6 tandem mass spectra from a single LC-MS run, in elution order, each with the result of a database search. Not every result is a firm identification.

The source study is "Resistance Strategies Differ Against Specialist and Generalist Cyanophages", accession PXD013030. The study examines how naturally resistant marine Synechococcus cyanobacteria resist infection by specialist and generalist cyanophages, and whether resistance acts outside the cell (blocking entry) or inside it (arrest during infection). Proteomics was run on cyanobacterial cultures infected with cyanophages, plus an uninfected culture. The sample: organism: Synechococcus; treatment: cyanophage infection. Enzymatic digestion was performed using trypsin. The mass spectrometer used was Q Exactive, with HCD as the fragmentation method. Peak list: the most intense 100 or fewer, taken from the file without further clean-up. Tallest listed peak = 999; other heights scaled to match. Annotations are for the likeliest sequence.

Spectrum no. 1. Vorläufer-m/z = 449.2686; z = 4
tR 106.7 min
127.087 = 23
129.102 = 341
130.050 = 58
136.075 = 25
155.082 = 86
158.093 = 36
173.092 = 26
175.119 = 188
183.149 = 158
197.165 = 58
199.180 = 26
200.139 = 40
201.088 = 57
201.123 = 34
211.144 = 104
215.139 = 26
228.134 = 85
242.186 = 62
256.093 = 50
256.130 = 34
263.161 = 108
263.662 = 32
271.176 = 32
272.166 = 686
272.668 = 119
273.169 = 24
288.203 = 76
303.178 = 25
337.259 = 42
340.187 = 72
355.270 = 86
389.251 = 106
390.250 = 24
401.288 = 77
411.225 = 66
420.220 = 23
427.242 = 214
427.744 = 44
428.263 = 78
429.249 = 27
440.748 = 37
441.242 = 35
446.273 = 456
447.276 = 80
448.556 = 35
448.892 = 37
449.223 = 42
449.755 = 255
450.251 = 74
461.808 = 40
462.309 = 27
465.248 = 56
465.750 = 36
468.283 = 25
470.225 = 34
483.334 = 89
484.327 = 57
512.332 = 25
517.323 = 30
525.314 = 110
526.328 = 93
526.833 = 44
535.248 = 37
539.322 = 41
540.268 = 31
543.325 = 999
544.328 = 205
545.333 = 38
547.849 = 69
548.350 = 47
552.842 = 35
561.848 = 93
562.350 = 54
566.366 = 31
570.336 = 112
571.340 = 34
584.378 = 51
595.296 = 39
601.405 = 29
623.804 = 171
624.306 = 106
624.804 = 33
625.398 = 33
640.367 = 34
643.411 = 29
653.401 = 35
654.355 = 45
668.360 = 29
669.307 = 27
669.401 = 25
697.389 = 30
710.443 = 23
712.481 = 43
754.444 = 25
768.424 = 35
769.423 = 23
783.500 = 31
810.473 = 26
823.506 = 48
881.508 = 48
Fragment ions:
175.119,y1
288.203,y2
389.251,y3
446.273,y4
543.325,y5
272.166,y5++
242.186,b2
355.270,b3
483.334,b5
584.378,b6
461.808,b9++
526.328,b10++
561.848,b11++
810.473,b16++
158.093,y1-NH3
271.176,y2-NH3
428.263,y4-H2O
429.249,y4-NH3
525.314,y5-H2O
263.161,y5-H2O++
654.355,y6-H2O
768.424,y15-NH3++
337.259,b3-H2O
566.366,b6-H2O
517.323,b10-H2O++
552.842,b11-H2O++
127.087,int(PG-CO)
155.082,int(PG)
173.092,int(AT)
183.149,int(PL-CO)
201.088,int(EA)
211.144,int(PL)
215.139,int(TI)
256.130,int(PGT)
340.187,int(PLE)
411.225,int(PLEA)
468.283,int(KPLE)
540.268,int(PLEAE)
263.662,y5-H2O++ iso1
272.668,y5++ iso1
273.169,y5++ iso2
390.250,y3 iso1
447.276,y4 iso1
462.309,b9++ iso1
526.833,b10++ iso1
544.328,y5 iso1
545.333,y5 iso2
562.350,b11++ iso1
Best hit: KLIGATKPLEAEPGTIR (99%)
Modifications: none
Calculated mass: 1793.0411 Da
Observed mass: 1793.045 Da
Residues the ladder does not order: K1-L2, G4-A5, K7-L9

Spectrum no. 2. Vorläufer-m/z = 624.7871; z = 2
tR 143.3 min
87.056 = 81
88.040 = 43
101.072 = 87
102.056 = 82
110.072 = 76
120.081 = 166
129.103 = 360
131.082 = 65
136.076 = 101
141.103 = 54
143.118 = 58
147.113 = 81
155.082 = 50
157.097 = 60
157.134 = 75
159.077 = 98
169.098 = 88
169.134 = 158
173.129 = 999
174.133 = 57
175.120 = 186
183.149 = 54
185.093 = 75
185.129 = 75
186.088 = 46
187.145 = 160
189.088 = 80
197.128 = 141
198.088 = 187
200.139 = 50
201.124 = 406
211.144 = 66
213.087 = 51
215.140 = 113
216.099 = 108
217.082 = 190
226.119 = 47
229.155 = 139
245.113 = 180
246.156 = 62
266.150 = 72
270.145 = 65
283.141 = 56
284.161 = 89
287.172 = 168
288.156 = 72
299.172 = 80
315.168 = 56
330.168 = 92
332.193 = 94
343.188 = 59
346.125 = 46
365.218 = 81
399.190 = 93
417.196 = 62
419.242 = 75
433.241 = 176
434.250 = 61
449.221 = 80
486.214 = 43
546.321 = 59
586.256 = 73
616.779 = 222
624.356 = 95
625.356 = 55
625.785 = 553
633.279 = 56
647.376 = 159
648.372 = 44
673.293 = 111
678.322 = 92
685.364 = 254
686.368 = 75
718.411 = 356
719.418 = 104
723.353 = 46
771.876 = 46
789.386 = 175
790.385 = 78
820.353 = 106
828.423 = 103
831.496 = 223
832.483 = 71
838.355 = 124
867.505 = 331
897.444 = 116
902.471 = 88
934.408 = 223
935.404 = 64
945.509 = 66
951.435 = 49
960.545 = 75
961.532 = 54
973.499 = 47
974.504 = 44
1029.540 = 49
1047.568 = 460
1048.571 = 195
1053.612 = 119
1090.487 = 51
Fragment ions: nothing assigned
Best hit: unidentified
Observed mass: 1247.560 Da

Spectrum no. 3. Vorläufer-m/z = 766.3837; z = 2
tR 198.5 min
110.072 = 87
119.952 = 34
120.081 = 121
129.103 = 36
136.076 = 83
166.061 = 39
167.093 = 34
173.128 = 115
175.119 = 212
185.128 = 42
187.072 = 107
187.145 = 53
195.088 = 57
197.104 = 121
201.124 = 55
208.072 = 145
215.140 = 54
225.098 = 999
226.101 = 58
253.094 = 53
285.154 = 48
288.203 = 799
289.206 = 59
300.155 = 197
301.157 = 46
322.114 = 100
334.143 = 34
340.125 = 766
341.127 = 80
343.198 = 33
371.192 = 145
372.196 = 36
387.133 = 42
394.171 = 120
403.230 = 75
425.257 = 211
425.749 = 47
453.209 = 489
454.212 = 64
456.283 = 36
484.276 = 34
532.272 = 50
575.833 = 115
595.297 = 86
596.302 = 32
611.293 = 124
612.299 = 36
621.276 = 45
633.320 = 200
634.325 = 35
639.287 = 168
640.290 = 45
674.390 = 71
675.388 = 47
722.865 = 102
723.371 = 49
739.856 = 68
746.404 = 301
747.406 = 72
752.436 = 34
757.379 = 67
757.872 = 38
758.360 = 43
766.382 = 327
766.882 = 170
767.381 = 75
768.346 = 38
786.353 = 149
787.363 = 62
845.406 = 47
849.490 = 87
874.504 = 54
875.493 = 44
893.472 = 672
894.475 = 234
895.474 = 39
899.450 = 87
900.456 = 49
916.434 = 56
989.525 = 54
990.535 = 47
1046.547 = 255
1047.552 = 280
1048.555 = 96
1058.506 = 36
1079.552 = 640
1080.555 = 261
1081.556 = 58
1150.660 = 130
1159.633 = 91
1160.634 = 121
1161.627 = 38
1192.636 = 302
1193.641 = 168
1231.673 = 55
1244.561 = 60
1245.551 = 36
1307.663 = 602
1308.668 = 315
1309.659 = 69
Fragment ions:
175.119,y1
288.203,y2
403.230,y3
532.272,y4
633.320,y5
746.404,y6
893.472,y7
1079.552,y8
1192.636,y9
1307.663,y10
722.865,y11++
225.098,b2
340.125,b3
453.209,b4
639.287,b5
786.353,b6
1244.561,b10
322.114,b3-H2O
621.276,b5-H2O
768.346,b6-H2O
197.104,a2
611.293,a5
758.360,a6
757.379,prec-H2O++
766.382,prec++
187.145,int(LT-CO)
215.140,int(LT)
253.094,int(HD)
110.072,immonium H
120.081,immonium F
226.101,b2 iso1
289.206,y2 iso1
341.127,b3 iso1
454.212,b4 iso1
612.299,a5 iso1
634.325,y5 iso1
640.290,b5 iso1
723.371,y11++ iso1
747.406,y6 iso1
766.882,prec++ iso1
767.381,prec++ iso2
787.363,b6 iso1
894.475,y7 iso1
895.474,y7 iso2
1080.555,y8 iso1
1081.556,y8 iso2
1193.641,y9 iso1
1308.668,y10 iso1
Best hit: SHDLWFLTEDIR (99%)
Modifications: none
Calculated mass: 1530.7467 Da
Observed mass: 1530.753 Da
Residues the ladder does not order: none

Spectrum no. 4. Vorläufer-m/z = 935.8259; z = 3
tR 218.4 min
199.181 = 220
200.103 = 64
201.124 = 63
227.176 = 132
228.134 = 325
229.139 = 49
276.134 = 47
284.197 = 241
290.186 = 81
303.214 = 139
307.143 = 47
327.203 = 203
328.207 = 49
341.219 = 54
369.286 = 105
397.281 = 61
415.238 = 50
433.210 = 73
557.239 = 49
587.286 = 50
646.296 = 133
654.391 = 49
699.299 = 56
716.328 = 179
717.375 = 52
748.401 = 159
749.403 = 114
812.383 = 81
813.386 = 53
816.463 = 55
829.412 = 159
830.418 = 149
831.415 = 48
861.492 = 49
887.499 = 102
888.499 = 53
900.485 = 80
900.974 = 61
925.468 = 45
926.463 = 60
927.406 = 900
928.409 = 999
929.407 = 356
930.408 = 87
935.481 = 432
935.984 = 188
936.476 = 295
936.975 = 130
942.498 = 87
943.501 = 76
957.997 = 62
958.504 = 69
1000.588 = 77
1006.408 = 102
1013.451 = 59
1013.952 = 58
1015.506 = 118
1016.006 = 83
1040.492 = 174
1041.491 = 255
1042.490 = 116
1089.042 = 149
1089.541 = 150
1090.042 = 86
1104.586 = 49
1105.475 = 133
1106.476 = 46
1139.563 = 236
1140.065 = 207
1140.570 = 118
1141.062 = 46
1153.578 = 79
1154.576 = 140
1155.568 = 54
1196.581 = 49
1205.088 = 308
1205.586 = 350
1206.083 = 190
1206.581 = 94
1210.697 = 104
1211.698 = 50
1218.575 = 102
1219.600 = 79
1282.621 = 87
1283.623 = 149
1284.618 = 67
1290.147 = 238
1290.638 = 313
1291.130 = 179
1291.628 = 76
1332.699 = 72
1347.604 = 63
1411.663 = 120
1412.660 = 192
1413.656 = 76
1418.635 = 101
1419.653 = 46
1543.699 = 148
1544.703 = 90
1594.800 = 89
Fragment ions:
303.214,y2
717.375,y6
816.463,y7
887.499,y8
1000.588,y9
900.485,y17++
957.997,y18++
1015.506,y19++
1089.042,y20++
1139.563,y21++
1205.088,y22++
1290.147,y24++
227.176,b2
284.197,b3
397.281,b4
587.286,y5-NH3
1210.697,y11-NH3
1196.581,y22-NH3++
199.181,a2
369.286,a4
415.238,int(IGIM)
888.499,y8 iso1
958.504,y18++ iso1
1016.006,y19++ iso1
1089.541,y20++ iso1
1090.042,y20++ iso2
1140.065,y21++ iso1
1140.570,y21++ iso2
1141.062,y21++ iso3
1205.586,y22++ iso1
1206.083,y22++ iso2
1206.581,y22++ iso3
1211.698,y11-NH3 iso1
1290.638,y24++ iso1
1291.130,y24++ iso2
1291.628,y24++ iso3
Best hit: IIGIMTFDDGGEVDDKVIAVLADDKR (60%) / IIGIMTFDDGGEVDDKVIAVIADDKR (30%)
I/L variants: identical fragment masses.
Observed mass: 2804.456 Da

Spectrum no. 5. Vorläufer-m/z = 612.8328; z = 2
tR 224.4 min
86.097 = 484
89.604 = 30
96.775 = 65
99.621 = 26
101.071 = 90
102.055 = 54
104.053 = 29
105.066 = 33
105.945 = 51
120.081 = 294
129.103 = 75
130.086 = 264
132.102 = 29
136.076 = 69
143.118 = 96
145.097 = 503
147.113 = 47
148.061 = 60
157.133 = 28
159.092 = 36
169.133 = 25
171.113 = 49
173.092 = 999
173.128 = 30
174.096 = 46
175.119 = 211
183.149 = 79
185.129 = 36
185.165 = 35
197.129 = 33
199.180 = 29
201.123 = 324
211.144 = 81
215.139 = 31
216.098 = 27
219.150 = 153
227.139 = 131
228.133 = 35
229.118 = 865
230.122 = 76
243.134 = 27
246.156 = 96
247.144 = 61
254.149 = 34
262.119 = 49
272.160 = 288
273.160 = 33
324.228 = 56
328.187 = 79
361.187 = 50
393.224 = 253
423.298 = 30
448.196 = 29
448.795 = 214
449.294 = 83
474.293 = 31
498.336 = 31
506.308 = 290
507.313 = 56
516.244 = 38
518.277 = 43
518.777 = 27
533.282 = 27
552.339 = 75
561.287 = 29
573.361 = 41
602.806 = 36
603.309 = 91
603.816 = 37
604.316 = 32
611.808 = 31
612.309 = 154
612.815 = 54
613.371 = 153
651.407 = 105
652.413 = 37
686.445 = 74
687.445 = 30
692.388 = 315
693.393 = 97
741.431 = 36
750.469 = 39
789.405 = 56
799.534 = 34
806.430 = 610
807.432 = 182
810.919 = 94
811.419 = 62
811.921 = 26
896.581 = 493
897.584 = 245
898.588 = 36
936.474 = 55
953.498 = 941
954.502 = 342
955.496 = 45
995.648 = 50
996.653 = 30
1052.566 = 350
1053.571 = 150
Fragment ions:
175.119,y1
246.156,y2
393.224,y3
506.308,y4
692.388,y5
806.430,y6
953.498,y7
1052.566,y8
173.092,b2
272.160,b3
789.405,y6-NH3
936.474,y7-NH3
518.277,y8-NH3++
254.149,b3-H2O
516.244,b5-NH3
145.097,a2
143.118,int(AV-CO)
171.113,int(AV)
219.150,int(VF-CO)
247.144,int(VF)
262.119,int(FN)
361.187,int(VFN)
448.196,int(FNW)
86.097,immonium L/I
120.081,immonium F
159.092,immonium W
174.096,b2 iso1
273.160,b3 iso1
507.313,y4 iso1
518.777,y8-NH3++ iso1
693.393,y5 iso1
807.432,y6 iso1
954.502,y7 iso1
955.496,y7 iso2
1053.571,y8 iso1
Best hit: TAVFNWLFAR (99%)
Modifications: none
Calculated mass: 1223.6451 Da
Observed mass: 1223.651 Da
Residues the ladder does not order: T1-A2

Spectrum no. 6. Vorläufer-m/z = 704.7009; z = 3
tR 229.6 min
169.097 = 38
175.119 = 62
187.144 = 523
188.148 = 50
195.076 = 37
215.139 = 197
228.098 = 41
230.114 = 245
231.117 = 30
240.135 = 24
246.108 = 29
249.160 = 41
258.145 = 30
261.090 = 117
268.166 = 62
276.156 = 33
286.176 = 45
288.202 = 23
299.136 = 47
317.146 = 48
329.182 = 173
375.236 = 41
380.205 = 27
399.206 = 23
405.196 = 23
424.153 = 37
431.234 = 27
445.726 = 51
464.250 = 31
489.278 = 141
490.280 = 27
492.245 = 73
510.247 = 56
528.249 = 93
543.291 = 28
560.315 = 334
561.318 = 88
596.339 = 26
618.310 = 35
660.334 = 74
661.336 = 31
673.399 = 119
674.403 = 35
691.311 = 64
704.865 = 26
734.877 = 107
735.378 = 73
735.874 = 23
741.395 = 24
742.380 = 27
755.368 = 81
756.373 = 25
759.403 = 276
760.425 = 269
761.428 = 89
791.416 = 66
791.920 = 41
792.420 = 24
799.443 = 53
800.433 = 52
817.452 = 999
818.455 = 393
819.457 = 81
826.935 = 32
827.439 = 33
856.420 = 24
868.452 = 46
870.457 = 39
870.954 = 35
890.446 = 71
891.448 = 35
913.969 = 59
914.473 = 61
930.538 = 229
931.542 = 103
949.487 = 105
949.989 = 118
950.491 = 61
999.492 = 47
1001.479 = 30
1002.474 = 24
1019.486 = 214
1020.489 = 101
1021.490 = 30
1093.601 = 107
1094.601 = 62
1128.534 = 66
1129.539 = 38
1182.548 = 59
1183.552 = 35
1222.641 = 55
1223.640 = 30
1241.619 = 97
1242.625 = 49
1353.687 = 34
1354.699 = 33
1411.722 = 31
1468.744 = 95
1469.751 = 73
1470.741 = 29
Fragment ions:
276.156,y2
405.196,y3
618.310,y5
755.368,y6
868.452,y7
999.492,y8
1128.534,y9
1241.619,y10
1411.722,y12
1468.744,y13
734.877,y13++
791.416,y14++
826.935,y15++
870.457,y16++
913.969,y17++
949.487,y18++
215.139,b2
286.176,b3
258.145,y2-H2O
268.166,b3-H2O
187.144,a2
228.098,int(ASS-H2O)
246.108,int(ASS)
317.146,int(ASSA)
329.182,int(SAIG)
188.148,a2 iso1
735.378,y13++ iso1
735.874,y13++ iso2
756.373,y6 iso1
791.920,y14++ iso1
792.420,y14++ iso2
827.439,y15++ iso1
870.954,y16++ iso1
914.473,y17++ iso1
949.989,y18++ iso1
950.491,y18++ iso2
1129.539,y9 iso1
1242.625,y10 iso1
1469.751,y13 iso1
Best hit: TLASSAIGGILEMIHNVEEK (90%)
Modifications: none
Calculated mass: 2111.0933 Da
Observed mass: 2111.081 Da
Residues the ladder does not order: T1-L2, G9-I10, N16-V17, E19-K20